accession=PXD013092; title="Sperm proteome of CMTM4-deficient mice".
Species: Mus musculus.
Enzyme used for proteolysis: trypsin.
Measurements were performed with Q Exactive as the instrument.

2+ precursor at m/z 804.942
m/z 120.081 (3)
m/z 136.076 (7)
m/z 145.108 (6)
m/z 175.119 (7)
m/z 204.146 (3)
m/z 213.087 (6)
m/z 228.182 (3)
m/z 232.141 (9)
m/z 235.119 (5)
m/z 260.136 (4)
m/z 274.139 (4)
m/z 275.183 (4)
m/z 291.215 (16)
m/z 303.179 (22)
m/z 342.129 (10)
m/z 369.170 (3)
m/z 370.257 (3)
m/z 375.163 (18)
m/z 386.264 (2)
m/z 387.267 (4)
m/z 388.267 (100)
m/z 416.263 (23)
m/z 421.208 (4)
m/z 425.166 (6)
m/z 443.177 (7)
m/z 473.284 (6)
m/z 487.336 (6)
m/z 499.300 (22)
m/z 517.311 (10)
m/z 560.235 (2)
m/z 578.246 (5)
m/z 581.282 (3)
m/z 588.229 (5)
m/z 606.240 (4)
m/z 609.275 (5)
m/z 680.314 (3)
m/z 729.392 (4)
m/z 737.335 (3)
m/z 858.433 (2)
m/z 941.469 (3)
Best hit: (itraq4)-SALTPDETYVPK(itraq4) [0.99]
Modifications: an iTRAQ 4-plex tag on the N-terminus and an iTRAQ 4-plex tag on K12 | Formula: C67[13C]6H117N15[15N]2O23 | Theoretical neutral mass: 1607.8650 Da | Share of listed intensity explained: 74% | Cleavages seen: 9 of 11 | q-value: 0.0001 | From protein: Albumin (ALB, P02769) | Location: 512-523 | Organism: Bos taurus | Measured neutral mass: 1607.869 Da | Peptide ends: one end was not made by the enzyme | Order not shown by the fragments: P5-D6, T8-Y9
Peak assignments: 388.267 y2, 416.263 b3, 303.179 b2, 499.300 b4-H2O, 291.215 y1, 342.129 internal PDE, 517.311 b4, 232.141 b1, 443.177 internal TPDE, 136.076 immonium Y, 145.108 intact tag, 213.087 internal PD, 487.336 y3, 275.183 a2, 606.240 internal PDETY, 729.392 b6, 941.469 b8-H2O, 370.257 y2-H2O, 204.146 a1, 858.433 b7